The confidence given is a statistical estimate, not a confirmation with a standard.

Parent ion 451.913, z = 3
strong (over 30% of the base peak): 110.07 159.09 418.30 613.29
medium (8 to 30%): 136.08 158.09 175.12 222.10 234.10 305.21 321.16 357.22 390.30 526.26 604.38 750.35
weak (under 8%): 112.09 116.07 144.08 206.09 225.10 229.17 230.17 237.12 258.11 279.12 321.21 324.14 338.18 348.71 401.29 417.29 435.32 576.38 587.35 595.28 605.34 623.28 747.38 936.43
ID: (+304.21)-IWHSSTYR (0.99)
Calculated monoisotopic mass: 1352.7162 Da; Bond coverage: 6 of 7; Source protein: Coatomer subunit beta' (COPB2, P35606); Protein positions: 255-262; Measured neutral mass: 1352.717 Da
Fragment matches: imm(H) (110.07), imm(R-NH3) (112.09), imm(Y) (136.08), y1-NH3 (158.09), imm(W) (159.09), y1 (175.12), int HS (225.10), tag ion (305.21), y2-NH3 (321.16), int WH (324.14), y2 (338.18), a1 (390.30), b1 (418.30), y4 (526.26), a2 (576.38), y5-H2O (595.28), b2 (604.38), y5 (613.29), y6 (750.35), y7 (936.43)

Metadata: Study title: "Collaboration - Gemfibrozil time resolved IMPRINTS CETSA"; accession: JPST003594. The origin of the sample is Homo sapiens. PC3 cells treated with gemfibrozil or DMSO, heat-challenged at several temperatures, soluble proteins digested, TMT16 labelled and pooled per temperature, fractionated offline, analysed on a Q Exactive. The sample: strain: PC3; fraction: 17. Peptides were produced with trypsin as the protease. These are HCD spectra acquired on Q Exactive.